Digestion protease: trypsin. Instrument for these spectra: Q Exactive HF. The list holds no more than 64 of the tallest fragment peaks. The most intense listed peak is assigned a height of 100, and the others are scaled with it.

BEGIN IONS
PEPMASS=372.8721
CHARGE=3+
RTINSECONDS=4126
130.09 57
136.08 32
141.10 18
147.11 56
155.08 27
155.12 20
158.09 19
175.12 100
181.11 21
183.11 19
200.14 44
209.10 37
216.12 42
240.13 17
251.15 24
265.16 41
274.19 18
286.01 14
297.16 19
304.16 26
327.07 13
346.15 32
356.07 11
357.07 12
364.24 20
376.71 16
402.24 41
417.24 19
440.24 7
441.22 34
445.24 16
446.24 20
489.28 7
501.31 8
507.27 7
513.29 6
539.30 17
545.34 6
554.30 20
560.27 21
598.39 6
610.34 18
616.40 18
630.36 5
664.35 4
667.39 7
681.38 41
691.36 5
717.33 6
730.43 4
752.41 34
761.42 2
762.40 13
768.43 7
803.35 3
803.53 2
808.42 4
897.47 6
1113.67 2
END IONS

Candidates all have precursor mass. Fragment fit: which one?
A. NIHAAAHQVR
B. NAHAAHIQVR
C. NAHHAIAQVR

A.

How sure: firm
Peaks accounted for:
  158.09 y1-NH3
  175.12 y1
  200.14 a2
  274.19 y2
  297.16 y5-NH3(2+)
  376.71 y7(2+)
  402.24 y3
  445.24 y8(2+)
  507.27 b5
  539.30 y4
  610.34 y5
  664.35 y6-NH3
  681.38 y6
  752.41 y7